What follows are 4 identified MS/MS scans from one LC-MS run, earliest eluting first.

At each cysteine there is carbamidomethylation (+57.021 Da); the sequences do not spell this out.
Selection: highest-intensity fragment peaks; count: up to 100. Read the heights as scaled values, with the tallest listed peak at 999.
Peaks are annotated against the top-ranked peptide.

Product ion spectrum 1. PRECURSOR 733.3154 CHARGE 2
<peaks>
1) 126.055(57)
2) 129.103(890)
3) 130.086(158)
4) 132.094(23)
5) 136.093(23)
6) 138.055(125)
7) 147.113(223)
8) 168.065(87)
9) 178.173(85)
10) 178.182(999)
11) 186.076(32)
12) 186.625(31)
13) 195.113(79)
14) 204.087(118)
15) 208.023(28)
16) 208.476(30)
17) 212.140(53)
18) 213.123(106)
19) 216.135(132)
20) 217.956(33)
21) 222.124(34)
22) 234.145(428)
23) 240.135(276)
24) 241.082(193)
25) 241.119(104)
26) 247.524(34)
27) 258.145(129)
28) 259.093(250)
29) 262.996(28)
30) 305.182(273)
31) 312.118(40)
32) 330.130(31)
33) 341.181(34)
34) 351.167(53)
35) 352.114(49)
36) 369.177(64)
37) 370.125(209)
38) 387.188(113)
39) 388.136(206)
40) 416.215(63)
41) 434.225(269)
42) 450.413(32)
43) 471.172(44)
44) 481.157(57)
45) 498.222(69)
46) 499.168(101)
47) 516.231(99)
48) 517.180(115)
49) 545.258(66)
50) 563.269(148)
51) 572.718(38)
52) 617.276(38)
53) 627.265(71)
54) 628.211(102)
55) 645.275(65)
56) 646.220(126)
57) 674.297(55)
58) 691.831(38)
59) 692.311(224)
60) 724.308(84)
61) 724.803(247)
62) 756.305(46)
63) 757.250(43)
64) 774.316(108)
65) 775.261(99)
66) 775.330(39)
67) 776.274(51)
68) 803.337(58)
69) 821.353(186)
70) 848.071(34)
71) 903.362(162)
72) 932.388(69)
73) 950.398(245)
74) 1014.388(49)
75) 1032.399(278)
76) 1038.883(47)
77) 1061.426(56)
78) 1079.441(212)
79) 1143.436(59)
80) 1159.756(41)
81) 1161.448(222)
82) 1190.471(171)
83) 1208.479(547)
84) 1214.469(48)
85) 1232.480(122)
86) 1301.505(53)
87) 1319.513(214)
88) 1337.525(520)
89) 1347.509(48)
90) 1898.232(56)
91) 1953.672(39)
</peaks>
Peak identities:
* 147.113 = y1
* 234.145 = y2
* 305.182 = y3
* 434.225 = y4
* 563.269 = y5
* 692.311 = y6
* 821.353 = y7
* 950.398 = y8
* 1079.441 = y9
* 1208.479 = y10
* 1337.525 = y11
* 258.145 = b2
* 387.188 = b3
* 516.231 = b4
* 645.275 = b5
* 774.316 = b6
* 903.362 = b7
* 1032.399 = b8
* 1161.448 = b9
* 1232.480 = b10
* 1319.513 = b11
* 129.103 = y1-H2O
* 130.086 = y1-NH3
* 216.135 = y2-H2O
* 416.215 = y4-H2O
* 545.258 = y5-H2O
* 674.297 = y6-H2O
* 803.337 = y7-H2O
* 932.388 = y8-H2O
* 1061.426 = y9-H2O
* 1190.471 = y10-H2O
* 240.135 = b2-H2O
* 241.119 = b2-NH3
* 369.177 = b3-H2O
* 498.222 = b4-H2O
* 627.265 = b5-H2O
* 756.305 = b6-H2O
* 1014.388 = b8-H2O
* 1143.436 = b9-H2O
* 572.718 = b9-NH3 2+
* 1214.469 = b10-H2O
* 1301.505 = b11-H2O
* 617.276 = a5
* 724.308 = p-H2O 2+
* 724.803 = p-NH3 2+
* 241.082 = int(EE-H2O)
* 259.093 = int(EE)
* 312.118 = int(EEA-H2O)
* 330.130 = int(EEA)
* 370.125 = int(EEE-H2O)
* 388.136 = int(EEE)
* 517.180 = int(EEEE)
Candidates, best first:
#1 KEEEEEEEEASK	99%
Theoretical neutral mass: 1464.6104 Da; Matched intensity: 74%; Measured neutral mass: 1464.616 Da

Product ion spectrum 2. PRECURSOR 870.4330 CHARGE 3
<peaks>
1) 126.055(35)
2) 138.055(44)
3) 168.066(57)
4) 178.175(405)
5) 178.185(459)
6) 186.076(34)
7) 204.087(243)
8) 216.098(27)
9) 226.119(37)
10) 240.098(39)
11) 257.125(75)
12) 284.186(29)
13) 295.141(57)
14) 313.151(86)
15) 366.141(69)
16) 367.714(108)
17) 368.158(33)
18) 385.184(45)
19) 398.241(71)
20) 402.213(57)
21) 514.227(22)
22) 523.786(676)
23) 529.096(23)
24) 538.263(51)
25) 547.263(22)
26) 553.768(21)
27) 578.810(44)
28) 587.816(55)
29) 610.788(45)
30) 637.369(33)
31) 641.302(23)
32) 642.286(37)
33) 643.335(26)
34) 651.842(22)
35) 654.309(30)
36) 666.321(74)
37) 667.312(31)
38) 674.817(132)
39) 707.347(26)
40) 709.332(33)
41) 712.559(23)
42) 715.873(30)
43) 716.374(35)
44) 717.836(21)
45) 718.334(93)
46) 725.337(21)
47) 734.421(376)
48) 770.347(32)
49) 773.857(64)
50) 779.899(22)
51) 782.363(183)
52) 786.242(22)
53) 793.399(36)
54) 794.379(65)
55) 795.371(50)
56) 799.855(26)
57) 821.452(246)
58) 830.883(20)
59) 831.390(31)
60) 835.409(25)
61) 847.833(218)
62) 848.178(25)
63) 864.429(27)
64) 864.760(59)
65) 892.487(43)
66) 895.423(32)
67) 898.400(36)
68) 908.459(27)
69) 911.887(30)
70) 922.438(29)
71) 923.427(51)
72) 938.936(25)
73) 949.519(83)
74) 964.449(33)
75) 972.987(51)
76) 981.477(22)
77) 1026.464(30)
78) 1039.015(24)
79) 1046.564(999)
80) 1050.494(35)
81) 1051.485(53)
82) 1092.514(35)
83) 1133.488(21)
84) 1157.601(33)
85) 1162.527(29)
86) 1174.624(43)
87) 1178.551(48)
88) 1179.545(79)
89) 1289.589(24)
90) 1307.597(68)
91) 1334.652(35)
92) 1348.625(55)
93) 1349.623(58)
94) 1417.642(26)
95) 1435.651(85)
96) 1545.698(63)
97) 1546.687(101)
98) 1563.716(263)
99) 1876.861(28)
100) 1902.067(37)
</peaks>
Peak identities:
* 398.241 = y4
* 637.369 = y7
* 734.421 = y8
* 367.714 = y8 2+
* 821.452 = y9
* 892.487 = y10
* 949.519 = y11
* 1046.564 = y12
* 523.786 = y12 2+
* 1174.624 = y13
* 587.816 = y13 2+
* 651.842 = y14 2+
* 715.873 = y15 2+
* 779.899 = y16 2+
* 216.098 = b3
* 313.151 = b4
* 538.263 = b6
* 666.321 = b7
* 794.379 = b8
* 922.438 = b9
* 1050.494 = b10
* 1178.551 = b11
* 1157.601 = y13-NH3
* 578.810 = y13-H2O 2+
* 643.335 = y14-NH3 2+
* 295.141 = b4-H2O
* 1289.589 = b12-NH3
* 1417.642 = b13-NH3
* 1545.698 = b14-NH3
* 864.429 = p-NH3 3+
* 226.119 = int(PQ)
* 257.125 = int(QQ)
* 385.184 = int(QQQ)
* 707.347 = int(PPQQQQ)
* 716.374 = y15 2+ 13C
* 864.760 = p-NH3 3+ 13C
* 1179.545 = b11 13C
Candidates, best first:
#1 GGTPPQQQQQQQQQPGASPPAAPGPK with an M+1 precursor	90%
Theoretical neutral mass: 2607.2790 Da; Matched intensity: 49%; Measured neutral mass: 2608.277 Da (M+1 peak)

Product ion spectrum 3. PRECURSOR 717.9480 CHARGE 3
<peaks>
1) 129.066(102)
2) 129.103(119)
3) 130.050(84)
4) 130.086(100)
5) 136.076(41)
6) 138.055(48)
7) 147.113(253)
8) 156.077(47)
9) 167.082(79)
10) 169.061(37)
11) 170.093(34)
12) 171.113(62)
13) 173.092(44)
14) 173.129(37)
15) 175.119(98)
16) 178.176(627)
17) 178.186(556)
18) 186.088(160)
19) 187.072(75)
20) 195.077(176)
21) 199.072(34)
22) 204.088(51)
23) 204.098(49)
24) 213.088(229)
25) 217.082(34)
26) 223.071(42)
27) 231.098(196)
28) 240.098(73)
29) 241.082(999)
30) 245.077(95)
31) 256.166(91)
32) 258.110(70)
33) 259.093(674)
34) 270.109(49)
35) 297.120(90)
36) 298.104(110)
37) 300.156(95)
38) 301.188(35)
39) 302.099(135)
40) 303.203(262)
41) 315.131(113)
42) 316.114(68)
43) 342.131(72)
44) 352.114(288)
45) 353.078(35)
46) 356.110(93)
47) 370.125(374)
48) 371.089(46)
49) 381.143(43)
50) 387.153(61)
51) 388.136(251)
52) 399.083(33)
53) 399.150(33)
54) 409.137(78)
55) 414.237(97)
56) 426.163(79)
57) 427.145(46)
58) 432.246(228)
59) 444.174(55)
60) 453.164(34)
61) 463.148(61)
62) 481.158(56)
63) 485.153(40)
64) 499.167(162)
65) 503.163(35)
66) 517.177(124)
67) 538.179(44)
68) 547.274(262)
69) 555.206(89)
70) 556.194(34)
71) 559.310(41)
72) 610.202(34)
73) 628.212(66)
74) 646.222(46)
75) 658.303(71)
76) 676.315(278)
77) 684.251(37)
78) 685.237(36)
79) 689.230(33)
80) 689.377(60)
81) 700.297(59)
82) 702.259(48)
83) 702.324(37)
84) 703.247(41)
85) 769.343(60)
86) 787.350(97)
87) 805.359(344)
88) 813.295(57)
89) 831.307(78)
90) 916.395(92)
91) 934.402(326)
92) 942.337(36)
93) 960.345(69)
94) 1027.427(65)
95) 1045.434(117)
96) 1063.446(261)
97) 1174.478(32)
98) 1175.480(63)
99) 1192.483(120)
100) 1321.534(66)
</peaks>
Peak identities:
* 147.113 = y1
* 303.203 = y3
* 432.246 = y4
* 547.274 = y5
* 676.315 = y6
* 805.359 = y7
* 934.402 = y8
* 1063.446 = y9
* 1192.483 = y10
* 1321.534 = y11
* 259.093 = b2
* 388.136 = b3
* 517.177 = b4
* 646.222 = b5
* 703.247 = b6
* 831.307 = b7
* 960.345 = b8
* 129.103 = y1-H2O
* 130.086 = y1-NH3
* 414.237 = y4-H2O
* 658.303 = y6-H2O
* 787.350 = y7-H2O
* 916.395 = y8-H2O
* 1045.434 = y9-H2O
* 1174.478 = y10-H2O
* 241.082 = b2-H2O
* 370.125 = b3-H2O
* 499.167 = b4-H2O
* 628.212 = b5-H2O
* 685.237 = b6-H2O
* 813.295 = b7-H2O
* 942.337 = b8-H2O
* 231.098 = a2
* 169.061 = int(EG-H2O)
* 186.088 = int(GQ)
* 187.072 = int(EG)
* 217.082 = int(ED-CO)
* 240.098 = int(QE-H2O)
* 245.077 = int(ED)
* 258.110 = int(QE)
* 297.120 = int(EGQ-H2O)
* 298.104 = int(EEG-H2O)
* 302.099 = int(DEG)
* 315.131 = int(EGQ)
* 316.114 = int(EEG)
* 387.153 = int(QEE)
* 444.174 = int(EEGQ)
* 503.163 = int(EEED)
Candidates, best first:
#1 EEEEEGQEEEEEEDEGVK	99%
Theoretical neutral mass: 2150.8135 Da; Matched intensity: 63%; Measured neutral mass: 2150.822 Da

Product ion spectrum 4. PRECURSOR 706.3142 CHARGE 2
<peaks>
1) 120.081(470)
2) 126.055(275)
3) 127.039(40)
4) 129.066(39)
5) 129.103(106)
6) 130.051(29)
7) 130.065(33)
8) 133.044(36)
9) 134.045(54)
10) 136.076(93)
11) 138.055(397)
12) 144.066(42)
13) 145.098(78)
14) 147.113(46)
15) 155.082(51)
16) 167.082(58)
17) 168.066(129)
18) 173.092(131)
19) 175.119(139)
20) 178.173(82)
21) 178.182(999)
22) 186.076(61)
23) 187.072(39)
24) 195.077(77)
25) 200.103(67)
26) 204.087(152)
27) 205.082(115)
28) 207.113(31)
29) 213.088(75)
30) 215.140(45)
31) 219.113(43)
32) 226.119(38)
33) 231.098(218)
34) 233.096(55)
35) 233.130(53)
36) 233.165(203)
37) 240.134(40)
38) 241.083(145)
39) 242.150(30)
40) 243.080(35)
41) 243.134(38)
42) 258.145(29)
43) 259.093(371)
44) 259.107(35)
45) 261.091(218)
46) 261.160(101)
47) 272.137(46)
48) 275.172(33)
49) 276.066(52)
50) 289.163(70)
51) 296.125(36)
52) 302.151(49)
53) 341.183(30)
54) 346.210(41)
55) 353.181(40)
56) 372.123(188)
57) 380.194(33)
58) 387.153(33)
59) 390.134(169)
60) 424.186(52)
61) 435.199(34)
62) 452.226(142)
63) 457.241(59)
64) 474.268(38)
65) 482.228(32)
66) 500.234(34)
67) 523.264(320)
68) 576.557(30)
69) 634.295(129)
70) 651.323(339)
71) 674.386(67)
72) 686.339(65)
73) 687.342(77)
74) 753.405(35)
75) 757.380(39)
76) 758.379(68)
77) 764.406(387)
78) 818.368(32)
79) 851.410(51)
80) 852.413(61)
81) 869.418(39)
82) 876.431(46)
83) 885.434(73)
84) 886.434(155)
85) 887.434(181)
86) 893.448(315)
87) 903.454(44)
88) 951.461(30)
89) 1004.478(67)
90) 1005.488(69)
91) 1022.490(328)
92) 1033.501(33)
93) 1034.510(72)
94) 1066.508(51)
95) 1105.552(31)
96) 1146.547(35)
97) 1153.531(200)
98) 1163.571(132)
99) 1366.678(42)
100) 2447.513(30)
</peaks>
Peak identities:
* 175.119 = y1
* 289.163 = y2
* 452.226 = y3
* 523.264 = y4
* 651.323 = y5
* 764.406 = y6
* 893.448 = y7
* 1022.490 = y8
* 1153.531 = y9
* 259.093 = b2
* 390.134 = b3
* 272.137 = y2-NH3
* 435.199 = y3-NH3
* 634.295 = y5-NH3
* 876.431 = y7-NH3
* 1004.478 = y8-H2O
* 241.083 = b2-H2O
* 372.123 = b3-H2O
* 231.098 = a2
* 500.234 = int(EELQ)
* 136.076 = immonium Y
* 1005.488 = y8-H2O 13C
Candidates, best first:
#1 EEMEELQAYNR	99%
Theoretical neutral mass: 1410.6085 Da; Matched intensity: 37%; Measured neutral mass: 1410.614 Da

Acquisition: Proteolysis was carried out with trypsin. Instrument: Orbitrap Fusion Lumos (fragmentation by HCD).